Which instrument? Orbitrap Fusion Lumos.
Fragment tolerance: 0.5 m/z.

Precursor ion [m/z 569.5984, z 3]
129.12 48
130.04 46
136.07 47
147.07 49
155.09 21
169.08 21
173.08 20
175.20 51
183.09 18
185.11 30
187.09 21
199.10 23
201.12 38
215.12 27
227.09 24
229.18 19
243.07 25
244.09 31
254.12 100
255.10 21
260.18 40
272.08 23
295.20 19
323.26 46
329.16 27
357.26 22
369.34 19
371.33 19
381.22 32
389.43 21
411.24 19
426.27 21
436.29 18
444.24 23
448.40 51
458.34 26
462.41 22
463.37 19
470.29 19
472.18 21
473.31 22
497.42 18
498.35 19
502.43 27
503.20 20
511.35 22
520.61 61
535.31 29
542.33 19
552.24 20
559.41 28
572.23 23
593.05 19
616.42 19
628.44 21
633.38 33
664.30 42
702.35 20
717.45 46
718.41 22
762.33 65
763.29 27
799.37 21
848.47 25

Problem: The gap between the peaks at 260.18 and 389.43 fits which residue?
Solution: The step is 129.25; glutamate (E) has residue mass 129.04 and matches it.

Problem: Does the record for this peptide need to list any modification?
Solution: Yes. Modification entry: phosphorylation on S3.

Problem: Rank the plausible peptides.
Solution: {"RPS(+79.97)PDEPMTNLELK": "almost certain, 99%"}

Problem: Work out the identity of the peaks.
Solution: 129.12 a1 or y1-H2O; 147.07 y1; 254.12 b2; 260.18 y2; 323.26 b3-H3PO4; 381.22 b7-H3PO4++; 389.43 y3; 473.31 y8++; 497.42 b9-H3PO4++; 502.43 y4; 535.31 b5-H3PO4; 616.42 y5; 633.38 b5; 664.30 b6-H3PO4; 717.45 y6; 718.41 y6 13C; 762.33 b6; 763.29 b6 13C; 848.47 y7